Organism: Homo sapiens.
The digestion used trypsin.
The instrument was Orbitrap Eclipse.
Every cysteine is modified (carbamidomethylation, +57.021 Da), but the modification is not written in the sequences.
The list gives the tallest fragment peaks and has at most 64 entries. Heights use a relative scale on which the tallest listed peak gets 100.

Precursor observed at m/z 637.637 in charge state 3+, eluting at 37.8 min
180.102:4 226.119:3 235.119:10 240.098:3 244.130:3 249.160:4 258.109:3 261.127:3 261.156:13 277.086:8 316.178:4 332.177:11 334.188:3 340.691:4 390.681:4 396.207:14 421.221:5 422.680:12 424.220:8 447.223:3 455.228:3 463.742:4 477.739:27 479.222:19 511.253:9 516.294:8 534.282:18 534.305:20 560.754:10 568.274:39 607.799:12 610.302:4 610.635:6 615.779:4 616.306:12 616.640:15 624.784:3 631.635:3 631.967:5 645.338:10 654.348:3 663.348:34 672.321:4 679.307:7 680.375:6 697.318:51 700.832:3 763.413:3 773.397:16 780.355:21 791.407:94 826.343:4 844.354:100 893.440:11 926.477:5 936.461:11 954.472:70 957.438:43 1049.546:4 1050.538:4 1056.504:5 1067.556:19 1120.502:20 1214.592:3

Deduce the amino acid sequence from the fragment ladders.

The precursor is at m/z 637.637, its charge is 3+, and its neutral mass is 1909.889 Da.

Reading from the C-terminal end, the y series starts at water plus a proton (19.018):
y2 261.156: +242.138 = a gap consistent with E + L/I, or K + N
y3 424.220: +163.064 = Y
y4 511.253: +87.033 = S
y5 568.274: +57.021 = G
y6 697.318: +129.044 = E
y7 844.354: +147.036 = M(+15.99)
y8 957.438: +113.084 = L/I
y9 1120.502: +163.064 = Y
Whole peptide (MH+) minus the last y ion: 790.39 = a gap, left open

The b series goes from the N-terminus, and its starting value is a proton (1.007):
b2 235.119: +234.112 = a gap consistent with A + Y, or F + S, or H + P
b3 334.188: +99.069 = V
b4 421.221: +87.033 = S
b5 534.305: +113.084 = L/I
b6 663.348: +129.043 = E
b7 791.407: +128.059 = Q
b8 954.472: +163.065 = Y
b9 1067.556: +113.084 = L/I
b10 1214.592: +147.036 = M(+15.99)

These singly charged ions give only part of the sequence: [gap 234.112]VSLEQYLM(+15.99)EGSY[gap 242.138]. Mass does not tell L from I, so L stands for either.

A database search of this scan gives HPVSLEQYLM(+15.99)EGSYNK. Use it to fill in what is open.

HP accounts for the 234.112 gap (calc. 234.112).
NK accounts for the 242.138 gap (calc. 242.138).
The whole peptide comes to 1909.888 Da, against 1909.889 measured.

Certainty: almost certain
Explained peaks: 235.119 = b2, 240.098 = EQ-H2O internal, 244.130 = y2-NH3, 258.109 = EQ internal, 261.127 = LM(+15.99) internal, 261.156 = y2, 277.086 = M(+15.99)E internal, 316.178 = b3-H2O, 332.177 = b6^2, 334.188 = b3, 390.681 = y7-CH4SO^2, 396.207 = b7^2, 421.221 = b4, 422.680 = y7^2, 424.220 = y3, 447.223 = y8-CH4SO^2, 477.739 = b8^2, 479.222 = y8^2, 511.253 = y4, 516.294 = b5-H2O, 534.282 = b9^2, 534.305 = b5, 560.754 = y9^2, 568.274 = y5, 607.799 = b10^2, 615.779 = y10-H2O^2, 616.306 = parent-CH4SO^3, 616.640 = parent-CH4SO^3+i, 624.784 = y10^2, 631.635 = parent-H2O^3, 631.967 = parent-NH3^3, 645.338 = b6-H2O, 654.348 = PVSLEQ internal, 663.348 = b6, 672.321 = b11^2, 679.307 = y6-H2O, 697.318 = y6, 700.832 = b12^2, 763.413 = a7, 773.397 = b7-H2O, 780.355 = y13-H2O^2, 791.407 = b7, 826.343 = y7-H2O, 844.354 = y7, 893.440 = y8-CH4SO, 926.477 = a8, 936.461 = b8-H2O, 954.472 = b8, 957.438 = y8, 1049.546 = b9-H2O, 1050.538 = b9-NH3, 1056.504 = y9-CH4SO, 1067.556 = b9, 1120.502 = y9, 1214.592 = b10